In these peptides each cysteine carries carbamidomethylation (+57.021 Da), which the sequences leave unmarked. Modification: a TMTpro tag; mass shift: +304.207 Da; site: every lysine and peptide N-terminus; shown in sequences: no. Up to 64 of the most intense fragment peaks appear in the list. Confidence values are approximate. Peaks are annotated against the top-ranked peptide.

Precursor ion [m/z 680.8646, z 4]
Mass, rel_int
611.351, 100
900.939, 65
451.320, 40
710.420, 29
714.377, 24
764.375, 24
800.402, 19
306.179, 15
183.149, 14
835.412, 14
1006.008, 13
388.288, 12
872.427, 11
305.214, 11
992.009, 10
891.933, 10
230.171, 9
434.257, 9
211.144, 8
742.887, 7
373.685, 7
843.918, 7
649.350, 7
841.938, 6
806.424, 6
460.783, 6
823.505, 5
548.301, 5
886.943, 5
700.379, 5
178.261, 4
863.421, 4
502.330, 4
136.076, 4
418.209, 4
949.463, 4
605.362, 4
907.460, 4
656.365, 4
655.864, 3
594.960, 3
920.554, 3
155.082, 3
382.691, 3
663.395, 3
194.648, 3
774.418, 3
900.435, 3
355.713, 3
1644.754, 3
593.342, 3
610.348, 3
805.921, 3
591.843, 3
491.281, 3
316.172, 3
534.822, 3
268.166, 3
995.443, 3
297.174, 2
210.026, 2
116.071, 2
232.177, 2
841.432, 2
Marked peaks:
- int GP, 155.082
- int PL-28, 183.149
- int PL, 211.144
- int GPL, 268.166
- cleaved tag, 305.214
- y2^2, 306.179
- y3^2, 355.713
- b1, 434.257
- y1, 451.320
- y5^2, 460.783
- b2, 491.281
- b3, 548.301
- y2-18, 593.342
- int KGD, 605.362
- y2, 611.351
- b4, 649.350
- y3, 710.420
- b8^2, 714.377
- b9^2, 742.887
- b5, 764.375
- b10^2, 800.402
- y4, 823.505
- b6, 835.412
- b11^2, 843.918
- b12-18^2, 863.421
- b12^2, 872.427
- b13-18^2, 891.933
- b13^2, 900.939
- y5, 920.554
- b14^2, 949.463
- b7, 995.443
- b15^2, 1006.008
Interpretation: EGGTDACKGDSGGPLVCK, 90%
Modifications: only the fixed ones; Elemental formula: C95[13C]21H193N25[15N]6O38S2; Mass error: +7.4 ppm; Bond coverage: 17 of 17; Neutral mass: 2719.429 Da; Residues the ladder does not order: none

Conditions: The origin of the sample is Mus musculus. Recorded for this sample: material: heart. Protein digestion was performed with trypsin. Peptides were fragmented with HCD and the spectra were recorded on Orbitrap Fusion Lumos.